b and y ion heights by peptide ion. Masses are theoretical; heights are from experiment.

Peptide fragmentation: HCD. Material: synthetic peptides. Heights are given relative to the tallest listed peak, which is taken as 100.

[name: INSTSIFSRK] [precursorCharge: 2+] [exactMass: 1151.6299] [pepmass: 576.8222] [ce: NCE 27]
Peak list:
147.113 ... 21 y1,
228.134 ... 42 b2,
315.166 ... 17 b3,
369.219 ... 8 y6²⁺,
390.246 ... 8 y3,
463.259 ... 38 y8²⁺,
520.280 ... 79 y9²⁺,
537.314 ... 46 y4,
650.398 ... 25 y5,
737.430 ... 54 y6,
838.478 ... 33 y7,
925.510 ... 100 y8,
1039.553 ... 25 y9

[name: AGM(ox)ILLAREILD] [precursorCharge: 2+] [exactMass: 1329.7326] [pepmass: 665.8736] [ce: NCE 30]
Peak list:
247.129 ... 43 y2,
276.101 ... 79 b3,
389.185 ... 41 b4,
421.749 ... 12 b8²⁺,
471.785 ... 3 y8²⁺,
486.271 ... 34 b9²⁺,
502.269 ... 31 b5,
542.813 ... 4 b10²⁺,
615.353 ... 11 b6,
645.357 ... 19 y5,
686.391 ... 4 b7,
716.394 ... 67 y6,
829.478 ... 100 y7,
842.492 ... 8 b8,
942.562 ... 88 y8,
971.534 ... 50 b9,
1055.646 ... 42 y9,
1084.618 ... 53 b10,
1197.702 ... 3 b11

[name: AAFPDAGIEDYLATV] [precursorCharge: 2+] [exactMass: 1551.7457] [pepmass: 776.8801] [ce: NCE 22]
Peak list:
118.086 ... 4 y1,
143.081 ... 2 b2,
219.134 ... 100 y2,
290.150 ... 21 b3,
290.171 ... 7 y3,
387.203 ... 2 b4,
403.255 ... 4 y4,
502.230 ... 4 b5,
573.267 ... 12 b6,
630.288 ... 5 b7,
743.372 ... 20 b8,
810.388 ... 9 y7,
872.415 ... 6 b9,
980.494 ... 4 y9,
987.442 ... 6 b10,
1051.531 ... 3 y10,
1150.505 ... 30 b11,
1263.610 ... 43 y12,
1334.626 ... 42 b13